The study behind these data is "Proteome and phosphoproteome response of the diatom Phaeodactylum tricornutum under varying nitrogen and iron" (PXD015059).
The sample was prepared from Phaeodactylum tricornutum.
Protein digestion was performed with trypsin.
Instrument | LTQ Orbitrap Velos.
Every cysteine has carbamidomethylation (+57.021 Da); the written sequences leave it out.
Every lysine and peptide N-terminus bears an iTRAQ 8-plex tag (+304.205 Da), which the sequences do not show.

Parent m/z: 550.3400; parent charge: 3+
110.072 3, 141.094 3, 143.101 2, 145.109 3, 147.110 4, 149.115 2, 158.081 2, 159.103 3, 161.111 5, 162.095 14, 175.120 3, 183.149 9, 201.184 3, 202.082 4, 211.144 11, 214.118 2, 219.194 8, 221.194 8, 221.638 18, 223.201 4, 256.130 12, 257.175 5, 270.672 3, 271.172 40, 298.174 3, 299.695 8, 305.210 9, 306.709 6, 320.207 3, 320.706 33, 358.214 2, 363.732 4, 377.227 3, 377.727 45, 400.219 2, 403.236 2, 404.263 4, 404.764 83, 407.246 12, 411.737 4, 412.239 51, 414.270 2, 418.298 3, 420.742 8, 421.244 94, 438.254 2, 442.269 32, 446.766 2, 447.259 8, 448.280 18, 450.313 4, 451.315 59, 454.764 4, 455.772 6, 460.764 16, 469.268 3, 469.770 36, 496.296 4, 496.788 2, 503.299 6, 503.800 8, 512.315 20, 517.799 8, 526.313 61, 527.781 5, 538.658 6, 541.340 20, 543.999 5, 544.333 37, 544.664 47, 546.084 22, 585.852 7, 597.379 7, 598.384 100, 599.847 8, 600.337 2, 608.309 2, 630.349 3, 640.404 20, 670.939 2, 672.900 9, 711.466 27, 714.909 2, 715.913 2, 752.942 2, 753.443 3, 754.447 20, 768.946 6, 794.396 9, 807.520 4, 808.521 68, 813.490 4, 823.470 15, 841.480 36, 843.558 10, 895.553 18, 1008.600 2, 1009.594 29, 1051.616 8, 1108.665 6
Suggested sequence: HVVNSPLFK
Match probability: 99%
Other contenders: none
Mods: only the fixed ones | Molecular formula: C63[13C]14H125N19[15N]2O18 | Monoisotopic mass: 1647.9922 Da | Share of listed intensity explained: 79% | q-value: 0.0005 | Source protein: Uncharacterized protein (PHATRDRAFT_12762, B7G0P4) | Location: 244-252 | Organism: Phaeodactylum tricornutum | Observed mass: 1647.998 Da | Order not shown by the fragments: none
Peak labels: 110.072 is imm. H; 183.149 is PL-28 internal; 202.082 is NS internal; 211.144 is PL internal; 214.118 is VN internal; 221.638 is b_1^2; 271.172 is b_2^2; 298.174 is SPL internal; 299.695 is y_2^2; 305.210 is tag ion; 320.706 is b_3^2; 358.214 is PLF internal; 377.727 is b_4^2; 400.219 is VVNS internal; 404.764 is y_4^2; 412.239 is b_5-18^2; 414.270 is a_1; 421.244 is b_5^2; 442.269 is b_1; 448.280 is y_5^2; 451.315 is y_1; 460.764 is b_6-18^2; 469.770 is b_6^2; 496.296 is y_6-18^2; 496.788 is y_6-17^2; 517.799 is b_7-17^2; 526.313 is b_7^2; 541.340 is b_2; 544.333 is p-18^3; 544.664 is p-17^3; 598.384 is y_2; 599.847 is b_8^2; 640.404 is b_3; 711.466 is y_3; 754.447 is b_4; 808.521 is y_4; 813.490 is a_5; 823.470 is b_5-18; 841.480 is b_5; 895.553 is y_5; 1009.594 is y_6; 1051.616 is b_7; 1108.665 is y_7